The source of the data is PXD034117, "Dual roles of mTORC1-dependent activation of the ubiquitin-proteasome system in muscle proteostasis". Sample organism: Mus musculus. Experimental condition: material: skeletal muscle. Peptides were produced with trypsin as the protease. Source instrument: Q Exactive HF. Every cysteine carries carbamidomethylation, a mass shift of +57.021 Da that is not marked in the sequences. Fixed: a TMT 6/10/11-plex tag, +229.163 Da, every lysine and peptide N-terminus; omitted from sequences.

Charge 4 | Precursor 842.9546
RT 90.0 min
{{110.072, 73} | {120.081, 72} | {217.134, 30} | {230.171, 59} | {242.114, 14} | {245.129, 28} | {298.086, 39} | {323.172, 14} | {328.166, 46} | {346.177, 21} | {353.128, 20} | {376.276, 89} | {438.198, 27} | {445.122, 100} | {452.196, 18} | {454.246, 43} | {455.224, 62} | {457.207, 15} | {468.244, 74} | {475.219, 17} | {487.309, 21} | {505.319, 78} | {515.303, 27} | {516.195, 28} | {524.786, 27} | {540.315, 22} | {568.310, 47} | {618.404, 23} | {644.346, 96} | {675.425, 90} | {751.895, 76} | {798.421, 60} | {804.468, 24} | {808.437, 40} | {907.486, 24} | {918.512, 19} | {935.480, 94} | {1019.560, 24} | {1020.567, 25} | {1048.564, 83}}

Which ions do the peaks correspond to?
644.346 = b4; 935.480 = b7; 675.425 = y4; 376.276 = y1; 1048.564 = b8; 505.319 = y2; 751.895 = b13(2+); 468.244 = b7(2+); 110.072 = imm. H; 120.081 = imm. F; 455.224 = int. PGSVN; 798.421 = b6; 230.171 = whole tag; 568.310 = int. PGSVNI; 328.166 = int. PFT-H2O; 808.437 = b14(2+); 217.134 = int. PF-CO; 245.129 = int. PF; 515.303 = b3; 524.786 = b8(2+); 1020.567 = a8; 804.468 = y5; 1019.560 = y7; 907.486 = a7; 618.404 = y3; 487.309 = a3; 346.177 = int. PFT; 918.512 = y6; 475.219 = int. PFTE; 242.114 = int. PGS

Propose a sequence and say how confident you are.
DGIEPGHIPGSVNIPFTEFLTNEGLEK (confident)

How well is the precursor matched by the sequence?
Theory gives m/z 842.9499; the error is then +5.6 ppm.

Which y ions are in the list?
y1, y2, y3, y4, y5, y6 and y7.

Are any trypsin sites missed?
No site was missed.